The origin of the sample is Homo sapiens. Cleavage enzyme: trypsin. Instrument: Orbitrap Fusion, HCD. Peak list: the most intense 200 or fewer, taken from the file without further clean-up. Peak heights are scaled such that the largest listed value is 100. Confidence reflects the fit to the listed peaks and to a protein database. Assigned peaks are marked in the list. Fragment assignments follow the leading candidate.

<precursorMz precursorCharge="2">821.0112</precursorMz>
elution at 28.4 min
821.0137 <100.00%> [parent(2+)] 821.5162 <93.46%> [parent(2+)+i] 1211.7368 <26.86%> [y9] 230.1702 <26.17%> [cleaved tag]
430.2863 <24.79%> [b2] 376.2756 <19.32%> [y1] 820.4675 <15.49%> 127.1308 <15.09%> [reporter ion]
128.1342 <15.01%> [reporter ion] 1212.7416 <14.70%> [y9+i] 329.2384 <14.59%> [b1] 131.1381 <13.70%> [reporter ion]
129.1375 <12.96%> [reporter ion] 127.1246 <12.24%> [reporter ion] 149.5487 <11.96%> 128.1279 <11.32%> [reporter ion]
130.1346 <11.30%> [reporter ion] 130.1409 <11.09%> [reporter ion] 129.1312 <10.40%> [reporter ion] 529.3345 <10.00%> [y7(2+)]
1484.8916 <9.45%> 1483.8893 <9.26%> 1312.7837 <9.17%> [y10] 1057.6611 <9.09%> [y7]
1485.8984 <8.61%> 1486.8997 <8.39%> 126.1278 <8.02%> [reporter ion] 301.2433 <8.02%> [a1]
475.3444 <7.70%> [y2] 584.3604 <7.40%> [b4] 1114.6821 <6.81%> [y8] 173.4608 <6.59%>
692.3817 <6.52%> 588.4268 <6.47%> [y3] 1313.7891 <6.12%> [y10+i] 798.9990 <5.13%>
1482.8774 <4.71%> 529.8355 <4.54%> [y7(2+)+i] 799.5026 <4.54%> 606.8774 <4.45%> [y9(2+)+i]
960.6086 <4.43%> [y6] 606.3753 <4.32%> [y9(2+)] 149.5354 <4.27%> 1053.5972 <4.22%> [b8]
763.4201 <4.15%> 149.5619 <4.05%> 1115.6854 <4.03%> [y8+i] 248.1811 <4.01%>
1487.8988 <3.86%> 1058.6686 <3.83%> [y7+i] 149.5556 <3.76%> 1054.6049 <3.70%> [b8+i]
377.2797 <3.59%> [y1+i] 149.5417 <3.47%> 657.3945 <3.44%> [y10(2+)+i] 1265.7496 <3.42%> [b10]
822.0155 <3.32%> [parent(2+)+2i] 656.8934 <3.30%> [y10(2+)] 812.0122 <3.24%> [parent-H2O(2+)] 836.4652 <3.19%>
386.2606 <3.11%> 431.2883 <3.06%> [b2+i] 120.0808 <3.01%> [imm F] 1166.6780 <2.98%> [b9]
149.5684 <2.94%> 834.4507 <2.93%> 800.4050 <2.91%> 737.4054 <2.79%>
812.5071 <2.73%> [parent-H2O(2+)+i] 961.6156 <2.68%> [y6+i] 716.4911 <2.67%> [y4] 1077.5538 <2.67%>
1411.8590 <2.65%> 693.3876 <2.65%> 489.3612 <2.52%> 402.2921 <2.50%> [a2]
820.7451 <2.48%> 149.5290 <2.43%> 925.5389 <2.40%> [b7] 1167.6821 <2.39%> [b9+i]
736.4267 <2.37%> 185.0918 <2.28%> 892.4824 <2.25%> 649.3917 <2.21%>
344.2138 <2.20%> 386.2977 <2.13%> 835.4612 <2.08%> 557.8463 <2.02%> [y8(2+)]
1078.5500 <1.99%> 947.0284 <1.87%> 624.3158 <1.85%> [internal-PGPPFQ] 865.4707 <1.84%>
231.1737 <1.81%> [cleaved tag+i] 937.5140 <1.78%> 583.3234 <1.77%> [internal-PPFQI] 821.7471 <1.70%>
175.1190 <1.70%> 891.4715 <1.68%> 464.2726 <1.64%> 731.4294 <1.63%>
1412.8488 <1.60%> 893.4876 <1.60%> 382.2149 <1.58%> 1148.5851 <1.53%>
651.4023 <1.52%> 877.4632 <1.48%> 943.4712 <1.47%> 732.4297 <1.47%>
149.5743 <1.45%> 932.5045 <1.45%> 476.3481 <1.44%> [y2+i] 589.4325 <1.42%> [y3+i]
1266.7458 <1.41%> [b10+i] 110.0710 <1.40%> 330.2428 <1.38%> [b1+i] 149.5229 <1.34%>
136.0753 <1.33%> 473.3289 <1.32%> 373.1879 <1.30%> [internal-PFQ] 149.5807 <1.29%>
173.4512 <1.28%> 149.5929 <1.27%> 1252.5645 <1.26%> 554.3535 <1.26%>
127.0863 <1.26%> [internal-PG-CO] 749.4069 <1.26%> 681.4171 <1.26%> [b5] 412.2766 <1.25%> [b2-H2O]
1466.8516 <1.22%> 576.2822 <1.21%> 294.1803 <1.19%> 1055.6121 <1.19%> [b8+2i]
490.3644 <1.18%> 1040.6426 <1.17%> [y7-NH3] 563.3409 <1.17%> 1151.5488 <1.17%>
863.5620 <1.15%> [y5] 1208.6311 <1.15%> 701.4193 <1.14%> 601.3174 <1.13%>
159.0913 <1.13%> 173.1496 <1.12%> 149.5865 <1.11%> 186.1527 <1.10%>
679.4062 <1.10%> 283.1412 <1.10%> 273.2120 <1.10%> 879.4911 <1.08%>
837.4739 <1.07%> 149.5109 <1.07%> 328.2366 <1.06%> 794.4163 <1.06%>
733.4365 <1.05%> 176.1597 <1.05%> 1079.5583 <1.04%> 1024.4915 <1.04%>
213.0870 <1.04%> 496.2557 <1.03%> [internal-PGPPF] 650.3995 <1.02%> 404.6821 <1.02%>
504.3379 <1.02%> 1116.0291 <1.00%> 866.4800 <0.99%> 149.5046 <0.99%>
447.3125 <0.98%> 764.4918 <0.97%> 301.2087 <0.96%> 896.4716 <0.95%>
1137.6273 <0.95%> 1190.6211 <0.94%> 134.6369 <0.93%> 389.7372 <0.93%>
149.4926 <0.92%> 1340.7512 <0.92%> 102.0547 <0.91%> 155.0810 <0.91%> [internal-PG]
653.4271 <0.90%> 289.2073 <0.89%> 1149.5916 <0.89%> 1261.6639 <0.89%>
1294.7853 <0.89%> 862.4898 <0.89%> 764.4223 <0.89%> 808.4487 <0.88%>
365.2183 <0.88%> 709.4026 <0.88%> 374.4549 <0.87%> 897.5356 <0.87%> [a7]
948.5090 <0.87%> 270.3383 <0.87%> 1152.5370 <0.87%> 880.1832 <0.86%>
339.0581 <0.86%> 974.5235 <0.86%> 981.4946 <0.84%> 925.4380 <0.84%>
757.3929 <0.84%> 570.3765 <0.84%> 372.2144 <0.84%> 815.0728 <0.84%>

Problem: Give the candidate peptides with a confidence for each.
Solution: [+229.1629]-VTPGPPFQIVK[+229.1629]
Match confidence: confident
Other candidates: n/a

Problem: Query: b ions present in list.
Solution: b1, b2, b4, b5, b7, b8, b9 and b10.

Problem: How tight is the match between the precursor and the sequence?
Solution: Theoretical m/z = 821.0106, thus error = +0.7 ppm.

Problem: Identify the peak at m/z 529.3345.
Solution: The peak at m/z 529.3345 is y7(2+): the last 7 residues (PPFQIVK), charge 2+.